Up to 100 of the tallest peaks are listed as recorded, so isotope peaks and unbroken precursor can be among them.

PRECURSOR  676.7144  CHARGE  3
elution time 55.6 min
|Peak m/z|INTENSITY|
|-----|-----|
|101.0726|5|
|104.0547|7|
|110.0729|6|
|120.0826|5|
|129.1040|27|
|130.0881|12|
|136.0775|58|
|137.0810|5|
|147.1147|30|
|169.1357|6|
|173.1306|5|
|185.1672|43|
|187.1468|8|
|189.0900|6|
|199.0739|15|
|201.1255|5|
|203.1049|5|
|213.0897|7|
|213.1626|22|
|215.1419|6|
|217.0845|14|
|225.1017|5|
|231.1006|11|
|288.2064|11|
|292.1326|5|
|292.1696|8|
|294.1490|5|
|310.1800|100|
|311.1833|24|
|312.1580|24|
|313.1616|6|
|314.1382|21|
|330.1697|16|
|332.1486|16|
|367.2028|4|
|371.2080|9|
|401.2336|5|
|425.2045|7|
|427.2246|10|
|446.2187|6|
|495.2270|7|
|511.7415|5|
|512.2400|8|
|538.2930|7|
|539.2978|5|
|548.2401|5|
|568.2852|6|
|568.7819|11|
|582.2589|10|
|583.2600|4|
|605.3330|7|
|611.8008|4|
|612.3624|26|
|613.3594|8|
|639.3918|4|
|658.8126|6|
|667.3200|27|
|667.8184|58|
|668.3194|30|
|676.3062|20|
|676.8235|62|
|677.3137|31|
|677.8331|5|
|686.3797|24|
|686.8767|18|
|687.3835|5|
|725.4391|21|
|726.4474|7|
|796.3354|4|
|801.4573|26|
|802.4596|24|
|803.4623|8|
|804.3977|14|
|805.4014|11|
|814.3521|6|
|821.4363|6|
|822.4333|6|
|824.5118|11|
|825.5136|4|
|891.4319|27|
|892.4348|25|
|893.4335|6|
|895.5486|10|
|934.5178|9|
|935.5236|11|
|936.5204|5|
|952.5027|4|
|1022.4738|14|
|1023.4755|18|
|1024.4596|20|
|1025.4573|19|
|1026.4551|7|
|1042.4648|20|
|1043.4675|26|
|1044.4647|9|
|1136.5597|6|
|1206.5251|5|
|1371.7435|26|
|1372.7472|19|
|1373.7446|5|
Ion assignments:
y1 +K 147.1147
y3 +HS 371.2080
y7 725.4391
y8 +V 824.5118
y9 +A 895.5486
y13 1371.7435
y13^2 686.3797
b2 +VL 213.1626
y1-H2O 129.1040
y1-NH3 130.0881
b9-H2O 952.5027
a2 185.1672
int PDT 314.1382
int TET 332.1486
int TIPD 427.2246
int PDTYA 548.2401
imm(H) 110.0729
imm(Y) 136.0775
imm(Y) M+1 137.0810
y13^2 M+1 686.8767
y13^2 M+2 687.3835
y7 M+1 726.4474
y8 M+1 825.5136
y13 M+1 1372.7472
y13 M+2 1373.7446
Candidate: VLTETIPDTYAVLGAIHSK (0.99)
Modifications: none; Molecular formula: C92H150N22O29; Theoretical neutral mass: 2027.0939 Da; Precursor error: +13.5 ppm; Matched intensity: 29%; Bonds covered: 7 of 18; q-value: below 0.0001; Precursor neutral mass: 2027.121 Da

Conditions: The sample: material: bacterial cells; medium: meat simulation medium; time: exponential growth phase. Proteins were cut into peptides with trypsin. These are HCD spectra acquired on Q Exactive HF-X.